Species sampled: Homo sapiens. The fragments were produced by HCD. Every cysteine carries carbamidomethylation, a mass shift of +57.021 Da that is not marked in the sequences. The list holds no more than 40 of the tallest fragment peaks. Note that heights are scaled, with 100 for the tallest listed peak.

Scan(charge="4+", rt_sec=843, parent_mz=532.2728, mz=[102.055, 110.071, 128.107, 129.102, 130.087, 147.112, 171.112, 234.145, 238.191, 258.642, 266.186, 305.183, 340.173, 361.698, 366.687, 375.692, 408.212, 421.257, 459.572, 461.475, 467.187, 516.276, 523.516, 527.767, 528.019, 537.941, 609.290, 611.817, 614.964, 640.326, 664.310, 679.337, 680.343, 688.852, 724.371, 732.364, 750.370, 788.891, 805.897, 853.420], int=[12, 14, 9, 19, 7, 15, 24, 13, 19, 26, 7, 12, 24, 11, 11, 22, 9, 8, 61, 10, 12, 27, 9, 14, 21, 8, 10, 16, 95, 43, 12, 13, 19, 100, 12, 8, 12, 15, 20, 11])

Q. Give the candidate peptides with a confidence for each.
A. (+42.01)-IKHEEAPGHRPTTNPNASK
Confidence: 99%
Other contenders: none in contention

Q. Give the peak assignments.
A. immonium E = 102.055; immonium H = 110.071; a1 = 128.107; y1-H2O = 129.102; y1-NH3 = 130.087; y1 = 147.112; y2 = 234.145; y5²⁺ = 258.642; b2-H2O = 266.186; y3 = 305.183; b5²⁺ = 340.173; b6-H2O²⁺ = 366.687; b6²⁺ = 375.692; y11³⁺ = 408.212; b3 = 421.257; y13³⁺ = 459.572; y17⁴⁺ = 461.475; internal-HEEA = 467.187; y5 = 516.276; parent-H2O⁴⁺ = 527.767; parent-NH3⁴⁺ = 528.019; y11²⁺ = 611.817; y17³⁺ = 614.964; y12²⁺ = 640.326; b5 = 679.337; y13-NH3²⁺ = 680.343; y13²⁺ = 688.852; y14²⁺ = 724.371; b6-H2O = 732.364; b6 = 750.370; y15²⁺ = 788.891; b14²⁺ = 805.897; y16²⁺ = 853.420